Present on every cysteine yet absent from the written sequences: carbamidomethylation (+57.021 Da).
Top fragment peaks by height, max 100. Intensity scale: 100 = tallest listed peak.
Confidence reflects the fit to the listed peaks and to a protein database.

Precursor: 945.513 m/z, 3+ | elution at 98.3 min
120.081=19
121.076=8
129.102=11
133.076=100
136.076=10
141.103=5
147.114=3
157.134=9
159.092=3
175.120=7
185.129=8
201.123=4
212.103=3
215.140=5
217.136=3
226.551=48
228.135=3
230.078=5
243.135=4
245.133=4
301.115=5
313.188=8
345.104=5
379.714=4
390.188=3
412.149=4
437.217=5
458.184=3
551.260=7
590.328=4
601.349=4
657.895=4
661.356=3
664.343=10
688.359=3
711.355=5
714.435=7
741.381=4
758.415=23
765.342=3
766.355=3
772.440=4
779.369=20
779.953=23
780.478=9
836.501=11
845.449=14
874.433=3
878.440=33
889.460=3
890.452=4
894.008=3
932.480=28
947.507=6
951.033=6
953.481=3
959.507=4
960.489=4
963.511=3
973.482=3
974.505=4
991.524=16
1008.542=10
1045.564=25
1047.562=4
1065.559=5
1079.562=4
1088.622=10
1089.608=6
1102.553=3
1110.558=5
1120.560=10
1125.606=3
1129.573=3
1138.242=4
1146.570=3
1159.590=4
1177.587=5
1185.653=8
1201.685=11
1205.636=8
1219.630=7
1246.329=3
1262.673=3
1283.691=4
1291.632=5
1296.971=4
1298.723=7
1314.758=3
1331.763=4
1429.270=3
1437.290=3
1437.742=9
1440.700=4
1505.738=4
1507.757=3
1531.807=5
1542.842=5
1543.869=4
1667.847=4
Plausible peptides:
#1 LAQICGLNVVVHAEELPALVQLYER (0.90)
Modifications: only the fixed ones
Monoisotopic mass: 2833.5160 Da
Intensity explained: 9%
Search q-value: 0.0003
Protein match: Clathrin heavy chain (FOMPIDRAFT_98027, S8FRR9)
Protein positions: 1274-1298
Measured neutral mass: 2833.517 Da
Stretches of unproven order: L1-A2, I4-V11, H12-E15, P17-E24
Annotated peaks: {"175.120": "y1", "1088.622": "y9", "1201.685": "y10", "601.349": "y10 2+", "1667.847": "y14", "185.129": "b2", "313.188": "b3", "157.134": "a2", "136.076": "Y immonium"}

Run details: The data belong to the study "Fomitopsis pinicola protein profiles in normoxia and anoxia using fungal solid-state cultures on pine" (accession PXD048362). The analysed material came from Fomitopsis pinicola. The protease here was trypsin. Mass spectrometer: Orbitrap Exploris 480.